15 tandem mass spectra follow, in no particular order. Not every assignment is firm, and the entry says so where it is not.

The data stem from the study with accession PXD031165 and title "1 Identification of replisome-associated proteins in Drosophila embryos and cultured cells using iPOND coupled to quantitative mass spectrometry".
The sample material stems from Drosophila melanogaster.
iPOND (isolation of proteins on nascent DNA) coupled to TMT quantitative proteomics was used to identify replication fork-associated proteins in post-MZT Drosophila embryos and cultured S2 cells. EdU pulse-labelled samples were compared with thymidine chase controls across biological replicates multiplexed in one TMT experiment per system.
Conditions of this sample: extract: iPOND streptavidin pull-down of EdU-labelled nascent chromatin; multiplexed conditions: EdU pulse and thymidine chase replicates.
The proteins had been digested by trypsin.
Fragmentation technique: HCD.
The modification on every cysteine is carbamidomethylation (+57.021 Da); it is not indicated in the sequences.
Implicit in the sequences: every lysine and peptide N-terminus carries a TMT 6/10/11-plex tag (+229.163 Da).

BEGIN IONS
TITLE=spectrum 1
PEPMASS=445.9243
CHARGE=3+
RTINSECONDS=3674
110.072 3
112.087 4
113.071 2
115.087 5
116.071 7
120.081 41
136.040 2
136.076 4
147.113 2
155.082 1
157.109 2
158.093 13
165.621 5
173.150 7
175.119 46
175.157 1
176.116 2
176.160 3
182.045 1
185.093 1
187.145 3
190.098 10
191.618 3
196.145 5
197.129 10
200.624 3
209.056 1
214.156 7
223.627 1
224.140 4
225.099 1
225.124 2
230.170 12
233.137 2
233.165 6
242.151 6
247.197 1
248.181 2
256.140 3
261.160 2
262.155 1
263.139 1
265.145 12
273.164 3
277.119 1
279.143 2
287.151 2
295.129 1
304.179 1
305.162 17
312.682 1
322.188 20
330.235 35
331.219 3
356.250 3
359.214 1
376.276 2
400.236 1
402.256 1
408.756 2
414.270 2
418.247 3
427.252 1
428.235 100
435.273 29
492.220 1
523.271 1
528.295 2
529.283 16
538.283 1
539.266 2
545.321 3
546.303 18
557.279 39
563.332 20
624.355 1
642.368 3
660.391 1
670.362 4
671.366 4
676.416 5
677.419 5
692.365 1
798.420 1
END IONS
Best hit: none found

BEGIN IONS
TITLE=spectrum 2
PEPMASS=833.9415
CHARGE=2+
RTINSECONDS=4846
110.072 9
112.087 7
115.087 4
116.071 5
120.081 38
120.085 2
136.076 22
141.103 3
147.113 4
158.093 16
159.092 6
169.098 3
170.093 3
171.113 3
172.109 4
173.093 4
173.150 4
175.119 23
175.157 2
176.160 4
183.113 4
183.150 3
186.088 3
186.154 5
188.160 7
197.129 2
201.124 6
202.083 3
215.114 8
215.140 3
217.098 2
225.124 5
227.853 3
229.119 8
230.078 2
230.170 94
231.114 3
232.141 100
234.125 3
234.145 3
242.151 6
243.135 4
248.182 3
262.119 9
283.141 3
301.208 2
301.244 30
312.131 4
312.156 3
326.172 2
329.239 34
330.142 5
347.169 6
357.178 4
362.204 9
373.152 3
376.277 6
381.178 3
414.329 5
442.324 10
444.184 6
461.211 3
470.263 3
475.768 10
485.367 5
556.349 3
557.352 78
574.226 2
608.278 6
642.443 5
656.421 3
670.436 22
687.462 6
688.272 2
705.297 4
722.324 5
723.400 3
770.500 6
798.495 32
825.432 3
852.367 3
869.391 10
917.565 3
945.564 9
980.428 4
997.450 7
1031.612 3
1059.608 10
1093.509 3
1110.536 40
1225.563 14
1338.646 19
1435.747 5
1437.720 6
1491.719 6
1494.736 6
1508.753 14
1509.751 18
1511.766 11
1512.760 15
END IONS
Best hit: VLDIQFNFNDGR - 99%
Theoretical neutral mass: 1665.8678 Da | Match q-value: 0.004 | Source protein: LD07162p (vig, Q9V426) | Species: Drosophila melanogaster
Matched peaks: Imm-R-NH3 112.087; Imm-F 120.081; y1-NH3 158.093; y1 175.119; internal-LD-CO 201.124; internal-ND-CO 202.083; y2-NH3 215.114; internal-LD 229.119; internal-ND 230.078; intact tag 230.170; y2 232.141; internal-FN-CO 234.125; internal-IQ 242.151; internal-FN 262.119; a1 301.244; b1 329.239; y3-NH3 330.142; y3 347.169; internal-DIQ 357.178; a2 414.329; b2 442.324; y4-NH3 444.184; y4 461.211; internal-LDIQ 470.263; b3 557.352; y5 608.278; a4 642.443; b4 670.436; y6-NH3 705.297; y6 722.324; a5 770.500; b5 798.495; precursor-NH3²⁺ 825.432; y7-NH3 852.367; y7 869.391; a6 917.565; b6 945.564; y8-NH3 980.428; y8 997.450; a7 1031.612; b7 1059.608; y9-NH3 1093.509; y9 1110.536; y10 1225.563; y11 1338.646; b10 1435.747

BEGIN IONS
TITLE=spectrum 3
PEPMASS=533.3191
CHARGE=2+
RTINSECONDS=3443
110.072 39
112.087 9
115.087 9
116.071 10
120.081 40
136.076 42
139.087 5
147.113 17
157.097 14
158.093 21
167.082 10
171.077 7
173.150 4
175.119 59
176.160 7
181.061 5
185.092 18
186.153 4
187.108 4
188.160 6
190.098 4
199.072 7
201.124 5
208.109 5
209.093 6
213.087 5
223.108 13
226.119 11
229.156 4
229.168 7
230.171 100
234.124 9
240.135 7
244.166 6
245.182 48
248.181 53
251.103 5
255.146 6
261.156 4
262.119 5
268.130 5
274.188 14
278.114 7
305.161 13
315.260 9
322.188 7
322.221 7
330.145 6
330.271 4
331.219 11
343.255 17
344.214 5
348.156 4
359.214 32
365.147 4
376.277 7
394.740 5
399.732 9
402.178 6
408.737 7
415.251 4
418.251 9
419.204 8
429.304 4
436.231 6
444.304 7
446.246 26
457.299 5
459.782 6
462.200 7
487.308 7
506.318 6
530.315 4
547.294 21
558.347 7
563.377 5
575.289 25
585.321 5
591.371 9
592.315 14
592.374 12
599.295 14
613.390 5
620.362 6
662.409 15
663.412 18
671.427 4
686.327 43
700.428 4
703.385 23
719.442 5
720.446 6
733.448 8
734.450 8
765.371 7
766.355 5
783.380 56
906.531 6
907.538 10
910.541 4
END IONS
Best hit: unidentified

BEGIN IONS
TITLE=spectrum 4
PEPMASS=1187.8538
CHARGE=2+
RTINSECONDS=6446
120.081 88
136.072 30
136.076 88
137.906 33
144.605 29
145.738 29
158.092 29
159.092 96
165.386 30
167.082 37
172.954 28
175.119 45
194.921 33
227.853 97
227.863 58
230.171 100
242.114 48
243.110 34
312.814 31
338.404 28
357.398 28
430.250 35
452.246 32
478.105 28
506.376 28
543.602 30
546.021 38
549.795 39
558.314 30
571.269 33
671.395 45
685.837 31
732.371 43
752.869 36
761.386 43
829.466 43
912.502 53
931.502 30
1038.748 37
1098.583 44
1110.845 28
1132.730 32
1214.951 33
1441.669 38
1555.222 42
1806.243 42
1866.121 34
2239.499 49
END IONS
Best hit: no peptide assigned

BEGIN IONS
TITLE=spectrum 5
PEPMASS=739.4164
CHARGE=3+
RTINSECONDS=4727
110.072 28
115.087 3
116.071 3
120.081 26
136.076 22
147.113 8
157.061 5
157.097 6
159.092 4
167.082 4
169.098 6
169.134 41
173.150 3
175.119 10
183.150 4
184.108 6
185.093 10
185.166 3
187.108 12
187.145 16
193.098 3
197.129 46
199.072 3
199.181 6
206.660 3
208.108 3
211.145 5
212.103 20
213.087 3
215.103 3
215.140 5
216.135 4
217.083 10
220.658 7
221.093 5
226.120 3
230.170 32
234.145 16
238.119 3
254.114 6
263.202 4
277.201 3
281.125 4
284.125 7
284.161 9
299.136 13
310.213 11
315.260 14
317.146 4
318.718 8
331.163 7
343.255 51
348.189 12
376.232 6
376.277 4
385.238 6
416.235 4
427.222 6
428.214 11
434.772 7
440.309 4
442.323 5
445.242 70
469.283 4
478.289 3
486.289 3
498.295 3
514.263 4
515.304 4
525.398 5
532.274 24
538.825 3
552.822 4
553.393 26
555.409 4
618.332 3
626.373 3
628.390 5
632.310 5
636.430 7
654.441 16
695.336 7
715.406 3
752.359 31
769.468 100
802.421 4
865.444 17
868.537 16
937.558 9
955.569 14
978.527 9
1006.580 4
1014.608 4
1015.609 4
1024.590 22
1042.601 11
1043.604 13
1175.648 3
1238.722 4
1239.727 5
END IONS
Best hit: unidentified

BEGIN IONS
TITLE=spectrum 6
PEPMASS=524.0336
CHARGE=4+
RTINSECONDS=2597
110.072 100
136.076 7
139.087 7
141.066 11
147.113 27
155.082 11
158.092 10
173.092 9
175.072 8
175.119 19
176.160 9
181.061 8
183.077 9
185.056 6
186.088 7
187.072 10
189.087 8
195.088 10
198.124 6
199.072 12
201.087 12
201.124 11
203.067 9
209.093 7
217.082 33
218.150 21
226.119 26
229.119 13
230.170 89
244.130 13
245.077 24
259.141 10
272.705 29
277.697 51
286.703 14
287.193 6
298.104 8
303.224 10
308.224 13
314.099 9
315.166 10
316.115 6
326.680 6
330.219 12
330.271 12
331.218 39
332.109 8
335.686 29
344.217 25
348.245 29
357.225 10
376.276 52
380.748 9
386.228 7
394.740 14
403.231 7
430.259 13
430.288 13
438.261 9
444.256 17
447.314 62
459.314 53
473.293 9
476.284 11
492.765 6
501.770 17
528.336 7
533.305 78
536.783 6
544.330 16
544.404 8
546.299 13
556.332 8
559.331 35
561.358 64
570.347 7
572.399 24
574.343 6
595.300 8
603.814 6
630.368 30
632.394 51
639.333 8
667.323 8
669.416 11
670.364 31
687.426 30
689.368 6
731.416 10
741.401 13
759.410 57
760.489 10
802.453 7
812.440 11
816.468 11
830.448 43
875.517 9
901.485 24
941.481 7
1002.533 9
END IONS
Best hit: no confident match

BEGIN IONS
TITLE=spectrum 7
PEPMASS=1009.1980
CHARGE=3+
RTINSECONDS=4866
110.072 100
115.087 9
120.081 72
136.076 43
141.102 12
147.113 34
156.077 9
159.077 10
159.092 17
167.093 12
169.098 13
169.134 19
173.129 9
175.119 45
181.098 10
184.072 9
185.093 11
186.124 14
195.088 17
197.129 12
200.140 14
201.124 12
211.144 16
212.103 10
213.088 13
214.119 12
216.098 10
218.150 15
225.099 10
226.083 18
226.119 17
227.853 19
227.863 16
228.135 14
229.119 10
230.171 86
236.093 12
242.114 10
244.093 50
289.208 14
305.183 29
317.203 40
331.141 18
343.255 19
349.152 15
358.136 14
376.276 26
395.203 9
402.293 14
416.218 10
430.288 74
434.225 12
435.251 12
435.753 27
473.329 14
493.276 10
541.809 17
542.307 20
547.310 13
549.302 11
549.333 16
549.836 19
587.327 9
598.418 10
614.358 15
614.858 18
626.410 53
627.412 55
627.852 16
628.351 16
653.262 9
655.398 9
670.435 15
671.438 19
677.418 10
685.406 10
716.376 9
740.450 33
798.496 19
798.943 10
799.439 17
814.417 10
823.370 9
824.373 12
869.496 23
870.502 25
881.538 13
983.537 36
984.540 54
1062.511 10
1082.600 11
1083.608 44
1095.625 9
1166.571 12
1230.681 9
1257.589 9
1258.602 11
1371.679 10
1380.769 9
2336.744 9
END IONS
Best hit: unassigned

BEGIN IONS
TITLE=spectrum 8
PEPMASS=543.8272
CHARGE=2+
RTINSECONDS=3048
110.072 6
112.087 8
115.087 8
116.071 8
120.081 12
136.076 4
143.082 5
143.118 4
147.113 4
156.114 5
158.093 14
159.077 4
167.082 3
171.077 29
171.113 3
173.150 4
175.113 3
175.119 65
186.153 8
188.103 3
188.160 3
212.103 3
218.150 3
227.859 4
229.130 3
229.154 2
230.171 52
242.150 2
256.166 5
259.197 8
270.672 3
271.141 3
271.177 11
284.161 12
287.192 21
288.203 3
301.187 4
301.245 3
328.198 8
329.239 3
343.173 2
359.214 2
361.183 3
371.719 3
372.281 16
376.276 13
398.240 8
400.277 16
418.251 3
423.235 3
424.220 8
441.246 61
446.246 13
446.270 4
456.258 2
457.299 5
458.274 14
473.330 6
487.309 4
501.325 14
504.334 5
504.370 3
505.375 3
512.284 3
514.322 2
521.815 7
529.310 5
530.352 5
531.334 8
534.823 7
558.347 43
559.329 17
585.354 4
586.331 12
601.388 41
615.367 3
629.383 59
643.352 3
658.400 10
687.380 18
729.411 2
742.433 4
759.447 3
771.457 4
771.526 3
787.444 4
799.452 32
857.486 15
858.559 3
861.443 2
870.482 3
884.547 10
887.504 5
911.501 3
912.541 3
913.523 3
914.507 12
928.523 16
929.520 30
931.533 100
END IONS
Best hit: TLNPSGLR - 40%; alternatively other - 60%
Matched peaks: Imm-R-NH3 112.087; y1-NH3 158.093; y1 175.119; intact tag 230.171; y2-NH3 271.177; y2 288.203; y3-NH3 328.198; y5-NH3 512.284; y5 529.310; a3 530.352; precursor-H2O²⁺ 534.823; b3 558.347; y6 643.352; b5 742.433; a6 771.457; b6 799.452; a7 884.547; b7 912.541

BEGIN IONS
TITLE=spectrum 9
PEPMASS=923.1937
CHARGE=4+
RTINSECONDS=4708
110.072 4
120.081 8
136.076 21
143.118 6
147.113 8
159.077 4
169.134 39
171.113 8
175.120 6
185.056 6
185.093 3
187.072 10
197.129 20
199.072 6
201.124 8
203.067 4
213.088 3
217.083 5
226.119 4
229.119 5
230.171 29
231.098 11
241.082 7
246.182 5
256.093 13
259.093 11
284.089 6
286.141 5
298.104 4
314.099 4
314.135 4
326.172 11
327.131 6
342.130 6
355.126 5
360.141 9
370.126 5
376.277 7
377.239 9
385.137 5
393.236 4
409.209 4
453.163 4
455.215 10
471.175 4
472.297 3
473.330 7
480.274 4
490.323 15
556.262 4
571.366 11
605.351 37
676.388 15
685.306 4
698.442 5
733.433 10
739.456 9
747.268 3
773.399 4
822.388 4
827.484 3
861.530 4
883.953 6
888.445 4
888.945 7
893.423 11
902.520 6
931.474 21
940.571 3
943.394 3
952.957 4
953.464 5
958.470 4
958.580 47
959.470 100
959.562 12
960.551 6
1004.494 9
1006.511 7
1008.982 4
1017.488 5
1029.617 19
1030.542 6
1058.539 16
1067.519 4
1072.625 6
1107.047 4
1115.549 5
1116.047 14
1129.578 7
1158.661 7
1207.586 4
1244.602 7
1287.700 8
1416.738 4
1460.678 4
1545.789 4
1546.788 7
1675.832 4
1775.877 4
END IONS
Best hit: no peptide assigned

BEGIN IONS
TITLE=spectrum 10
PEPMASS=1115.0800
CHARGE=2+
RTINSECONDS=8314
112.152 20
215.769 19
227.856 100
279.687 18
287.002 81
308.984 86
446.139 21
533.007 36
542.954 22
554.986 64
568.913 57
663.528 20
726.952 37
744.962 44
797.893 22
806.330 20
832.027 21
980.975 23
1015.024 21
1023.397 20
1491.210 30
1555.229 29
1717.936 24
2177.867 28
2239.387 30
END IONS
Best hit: no reliable match

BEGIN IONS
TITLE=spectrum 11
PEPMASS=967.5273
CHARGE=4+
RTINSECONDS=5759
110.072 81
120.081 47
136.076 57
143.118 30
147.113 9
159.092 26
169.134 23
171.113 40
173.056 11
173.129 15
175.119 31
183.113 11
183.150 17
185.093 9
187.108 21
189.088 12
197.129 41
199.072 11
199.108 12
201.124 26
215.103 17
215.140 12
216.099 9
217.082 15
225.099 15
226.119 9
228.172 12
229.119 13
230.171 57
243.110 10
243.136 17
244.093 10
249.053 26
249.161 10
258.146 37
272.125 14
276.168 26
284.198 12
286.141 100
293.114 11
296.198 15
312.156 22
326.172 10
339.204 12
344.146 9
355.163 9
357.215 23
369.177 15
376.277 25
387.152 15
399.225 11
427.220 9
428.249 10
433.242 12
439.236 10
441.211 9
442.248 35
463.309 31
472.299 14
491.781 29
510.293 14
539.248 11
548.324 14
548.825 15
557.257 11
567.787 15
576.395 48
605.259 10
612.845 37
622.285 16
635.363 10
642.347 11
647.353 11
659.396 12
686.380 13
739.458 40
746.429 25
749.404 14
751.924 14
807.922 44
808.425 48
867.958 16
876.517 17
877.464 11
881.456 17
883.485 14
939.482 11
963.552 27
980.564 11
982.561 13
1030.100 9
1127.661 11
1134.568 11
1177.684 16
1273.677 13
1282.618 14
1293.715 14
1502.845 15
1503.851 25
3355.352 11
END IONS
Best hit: unidentified

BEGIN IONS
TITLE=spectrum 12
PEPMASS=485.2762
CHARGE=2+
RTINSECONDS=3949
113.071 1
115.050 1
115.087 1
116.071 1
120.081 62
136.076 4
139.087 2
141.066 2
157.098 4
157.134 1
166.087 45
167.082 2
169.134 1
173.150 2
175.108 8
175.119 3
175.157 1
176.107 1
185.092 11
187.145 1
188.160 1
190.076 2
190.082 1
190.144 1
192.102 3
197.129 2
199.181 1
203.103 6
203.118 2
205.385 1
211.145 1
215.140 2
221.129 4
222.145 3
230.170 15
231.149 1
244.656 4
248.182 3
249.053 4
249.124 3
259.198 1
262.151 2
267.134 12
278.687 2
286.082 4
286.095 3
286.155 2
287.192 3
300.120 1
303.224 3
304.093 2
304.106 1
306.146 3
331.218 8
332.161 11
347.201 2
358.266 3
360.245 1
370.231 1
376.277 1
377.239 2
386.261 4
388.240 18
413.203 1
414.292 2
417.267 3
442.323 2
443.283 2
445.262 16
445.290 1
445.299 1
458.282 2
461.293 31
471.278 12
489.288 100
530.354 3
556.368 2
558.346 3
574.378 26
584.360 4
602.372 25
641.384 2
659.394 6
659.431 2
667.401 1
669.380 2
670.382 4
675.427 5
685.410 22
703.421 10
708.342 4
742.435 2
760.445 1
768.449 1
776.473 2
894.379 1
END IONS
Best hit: unidentified

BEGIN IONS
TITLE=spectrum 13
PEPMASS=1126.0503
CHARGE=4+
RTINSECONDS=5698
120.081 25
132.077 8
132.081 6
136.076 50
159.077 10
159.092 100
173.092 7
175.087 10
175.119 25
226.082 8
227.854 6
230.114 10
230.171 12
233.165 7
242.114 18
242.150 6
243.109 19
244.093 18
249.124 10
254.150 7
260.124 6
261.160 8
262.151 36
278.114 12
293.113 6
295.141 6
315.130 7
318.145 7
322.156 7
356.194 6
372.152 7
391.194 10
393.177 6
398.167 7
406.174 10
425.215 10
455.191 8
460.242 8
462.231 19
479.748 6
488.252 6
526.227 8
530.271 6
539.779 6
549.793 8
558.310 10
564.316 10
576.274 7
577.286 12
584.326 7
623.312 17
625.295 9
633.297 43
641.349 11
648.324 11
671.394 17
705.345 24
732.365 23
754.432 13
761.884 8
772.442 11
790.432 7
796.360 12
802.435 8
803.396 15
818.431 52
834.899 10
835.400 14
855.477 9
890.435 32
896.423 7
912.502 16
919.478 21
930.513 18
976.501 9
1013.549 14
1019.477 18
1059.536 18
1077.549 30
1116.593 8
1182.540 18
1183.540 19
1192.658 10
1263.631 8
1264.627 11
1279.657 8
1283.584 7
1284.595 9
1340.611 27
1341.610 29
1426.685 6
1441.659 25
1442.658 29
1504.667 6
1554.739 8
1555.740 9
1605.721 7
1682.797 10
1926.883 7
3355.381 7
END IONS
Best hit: unidentified

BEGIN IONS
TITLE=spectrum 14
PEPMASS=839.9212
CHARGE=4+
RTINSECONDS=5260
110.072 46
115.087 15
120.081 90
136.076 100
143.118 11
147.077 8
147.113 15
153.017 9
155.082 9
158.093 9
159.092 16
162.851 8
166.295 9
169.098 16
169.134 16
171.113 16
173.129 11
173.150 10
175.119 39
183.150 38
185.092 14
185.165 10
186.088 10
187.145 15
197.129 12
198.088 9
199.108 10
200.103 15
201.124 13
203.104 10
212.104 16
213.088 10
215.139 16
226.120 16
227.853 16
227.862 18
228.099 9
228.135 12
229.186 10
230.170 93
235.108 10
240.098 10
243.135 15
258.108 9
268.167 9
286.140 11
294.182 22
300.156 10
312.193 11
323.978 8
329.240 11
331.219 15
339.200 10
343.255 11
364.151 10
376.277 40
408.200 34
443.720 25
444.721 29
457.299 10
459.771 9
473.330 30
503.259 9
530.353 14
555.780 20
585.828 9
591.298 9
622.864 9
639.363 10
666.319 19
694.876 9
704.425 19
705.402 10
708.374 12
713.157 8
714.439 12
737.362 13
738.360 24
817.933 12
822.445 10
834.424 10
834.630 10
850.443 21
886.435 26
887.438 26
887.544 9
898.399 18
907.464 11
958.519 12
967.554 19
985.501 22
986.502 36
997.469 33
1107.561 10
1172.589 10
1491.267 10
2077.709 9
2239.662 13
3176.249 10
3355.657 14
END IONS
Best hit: no peptide assigned

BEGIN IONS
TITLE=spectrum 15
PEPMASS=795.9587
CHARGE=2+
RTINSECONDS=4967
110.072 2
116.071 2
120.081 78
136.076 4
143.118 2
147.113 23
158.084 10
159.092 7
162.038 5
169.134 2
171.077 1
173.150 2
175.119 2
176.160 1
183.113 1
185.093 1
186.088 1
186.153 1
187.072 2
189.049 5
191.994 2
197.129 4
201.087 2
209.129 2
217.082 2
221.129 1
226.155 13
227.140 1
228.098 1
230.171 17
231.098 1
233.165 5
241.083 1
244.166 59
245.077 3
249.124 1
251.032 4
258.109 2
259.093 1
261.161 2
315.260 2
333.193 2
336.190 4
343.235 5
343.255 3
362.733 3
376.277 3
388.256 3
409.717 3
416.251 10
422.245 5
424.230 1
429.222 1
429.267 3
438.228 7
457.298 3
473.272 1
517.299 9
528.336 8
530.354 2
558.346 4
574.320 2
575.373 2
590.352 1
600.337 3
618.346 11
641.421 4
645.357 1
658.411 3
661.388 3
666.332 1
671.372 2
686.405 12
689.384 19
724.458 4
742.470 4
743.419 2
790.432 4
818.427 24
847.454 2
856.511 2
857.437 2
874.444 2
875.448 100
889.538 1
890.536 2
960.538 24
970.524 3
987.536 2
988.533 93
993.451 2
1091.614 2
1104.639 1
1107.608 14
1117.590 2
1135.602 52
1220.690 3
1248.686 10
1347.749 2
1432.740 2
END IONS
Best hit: unassigned